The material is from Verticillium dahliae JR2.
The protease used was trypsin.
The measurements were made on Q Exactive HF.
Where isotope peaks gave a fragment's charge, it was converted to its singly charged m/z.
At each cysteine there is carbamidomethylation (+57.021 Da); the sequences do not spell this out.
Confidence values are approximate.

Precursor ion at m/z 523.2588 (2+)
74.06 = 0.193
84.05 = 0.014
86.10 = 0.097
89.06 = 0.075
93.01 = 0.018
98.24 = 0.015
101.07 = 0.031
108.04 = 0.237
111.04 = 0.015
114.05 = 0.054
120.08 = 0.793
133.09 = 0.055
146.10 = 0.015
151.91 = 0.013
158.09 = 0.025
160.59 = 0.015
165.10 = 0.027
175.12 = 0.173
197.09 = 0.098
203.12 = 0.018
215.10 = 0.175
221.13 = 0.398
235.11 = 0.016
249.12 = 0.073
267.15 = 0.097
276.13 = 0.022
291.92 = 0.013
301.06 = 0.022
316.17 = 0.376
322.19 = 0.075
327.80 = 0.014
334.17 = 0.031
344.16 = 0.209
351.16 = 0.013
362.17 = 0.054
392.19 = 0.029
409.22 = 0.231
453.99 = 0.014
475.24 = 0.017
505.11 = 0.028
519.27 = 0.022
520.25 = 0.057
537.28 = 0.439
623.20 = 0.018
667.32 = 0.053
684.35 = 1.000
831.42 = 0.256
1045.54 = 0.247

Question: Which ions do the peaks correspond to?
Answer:
* 74.06 = immonium T
* 84.05 = immonium Q-NH3
* 101.07 = immonium Q
* 114.05 = b(1)
* 120.08 = immonium F
* 158.09 = y(1)-NH3
* 175.12 = y(1)
* 197.09 = b(2)-H2O
* 215.10 = b(2)
* 221.13 = internal TF-CO
* 235.11 = internal SF
* 249.12 = internal TF
* 276.13 = internal FQ
* 322.19 = y(2)
* 334.17 = a(3)
* 344.16 = b(3)-H2O
* 362.17 = b(3)
* 392.19 = y(3)-NH3
* 409.22 = y(3)
* 519.27 = y(4)-H2O
* 520.25 = y(4)-NH3
* 537.28 = y(4)
* 667.32 = y(5)-NH3
* 684.35 = y(5)
* 831.42 = y(6)

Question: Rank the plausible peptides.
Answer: {"[Acetyl]-ATFFQSFR": "99%"}